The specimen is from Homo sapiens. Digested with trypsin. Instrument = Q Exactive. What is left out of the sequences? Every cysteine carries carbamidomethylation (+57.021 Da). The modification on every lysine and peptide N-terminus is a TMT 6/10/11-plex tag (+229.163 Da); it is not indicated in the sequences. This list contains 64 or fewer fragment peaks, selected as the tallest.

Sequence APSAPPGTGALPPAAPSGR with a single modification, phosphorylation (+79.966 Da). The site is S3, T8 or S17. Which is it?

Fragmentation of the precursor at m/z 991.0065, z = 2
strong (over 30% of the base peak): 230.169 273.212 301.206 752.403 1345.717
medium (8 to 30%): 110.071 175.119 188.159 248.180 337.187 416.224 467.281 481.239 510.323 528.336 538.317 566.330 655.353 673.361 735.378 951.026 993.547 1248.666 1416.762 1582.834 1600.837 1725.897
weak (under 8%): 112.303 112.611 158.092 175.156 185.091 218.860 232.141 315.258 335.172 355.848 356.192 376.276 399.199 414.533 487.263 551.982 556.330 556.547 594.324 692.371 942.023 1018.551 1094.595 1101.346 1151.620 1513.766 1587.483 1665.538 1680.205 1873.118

ion(s): y15^2 at 673.361, y14 at 1248.666 and y15 at 1345.717 | fits: S3 | does not fit: T8. y8 at 752.403, y14 at 1248.666 and y15 at 1345.717 can be explained by S3 but not by S17. S3 is the site: APS[Phospho]APPGTGALPPAAPSGR.

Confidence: 99%
Interpreted peaks:
230.169 tag ion
301.206 b1
752.403 y8
273.212 a1
1345.717 y15
538.317 b4-H3PO4
1248.666 y14
467.281 b3-H3PO4
1582.834 y18-H3PO4
735.378 y8-NH3
337.187 int PPAA
416.224 y4
673.361 y15^2
175.119 y1
1416.762 y16
481.239 int PPGTGA
655.353 y7
993.547 y11
1151.620 y13
942.023 prec-H3PO4^2
1018.551 b10-H3PO4
399.199 y4-NH3
1094.595 y12
158.092 y1-NH3
232.141 y2
487.263 y5
185.091 int PS